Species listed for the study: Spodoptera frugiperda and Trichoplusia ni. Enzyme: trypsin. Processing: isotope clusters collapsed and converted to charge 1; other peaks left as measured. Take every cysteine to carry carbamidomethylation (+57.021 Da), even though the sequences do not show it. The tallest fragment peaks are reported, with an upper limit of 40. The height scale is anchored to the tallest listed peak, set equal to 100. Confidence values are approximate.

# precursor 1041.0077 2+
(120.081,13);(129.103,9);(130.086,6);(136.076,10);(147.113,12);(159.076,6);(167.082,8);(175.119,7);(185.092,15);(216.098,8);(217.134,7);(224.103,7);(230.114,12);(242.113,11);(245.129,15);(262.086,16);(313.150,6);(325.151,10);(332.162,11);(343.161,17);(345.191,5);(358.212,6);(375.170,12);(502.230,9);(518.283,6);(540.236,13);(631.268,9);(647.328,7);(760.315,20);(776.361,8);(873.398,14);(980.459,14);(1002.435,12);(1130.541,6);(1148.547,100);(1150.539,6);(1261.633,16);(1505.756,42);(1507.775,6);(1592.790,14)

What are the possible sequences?
* GTTTQSPFLPAGFEEELEK (confident, 99%)

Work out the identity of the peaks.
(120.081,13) [imm F];(129.103,9) [y1-H2O];(130.086,6) [y1-NH3];(136.076,10) [?];(147.113,12) [y1];(159.076,6) [b2];(167.082,8) [SP-H2O internal];(175.119,7) [?];(185.092,15) [SP internal];(216.098,8) [QS internal];(217.134,7) [PF-CO internal];(224.103,7) [?];(230.114,12) [TQ internal];(242.113,11) [b3-H2O];(245.129,15) [PF internal];(262.086,16) [?];(313.150,6) [QSP internal];(325.151,10) [?];(332.162,11) [SPF internal];(343.161,17) [b4-H2O];(345.191,5) [?];(358.212,6) [PFL internal];(375.170,12) [?];(502.230,9) [PAGFE internal];(518.283,6) [y4];(540.236,13) [?];(631.268,9) [?];(647.328,7) [y5];(760.315,20) [?];(776.361,8) [y6];(873.398,14) [?];(980.459,14) [y8];(1002.435,12) [?];(1130.541,6) [y10-H2O];(1148.547,100) [y10];(1150.539,6) [?];(1261.633,16) [y11];(1505.756,42) [y13];(1507.775,6) [?];(1592.790,14) [y14]

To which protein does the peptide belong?
Helicase SKI2W isoform X1 (LOC118275615, A0A9R0EVY7, Spodoptera frugiperda), residues 113 to 131 (not unique: other genes encoding it, 2).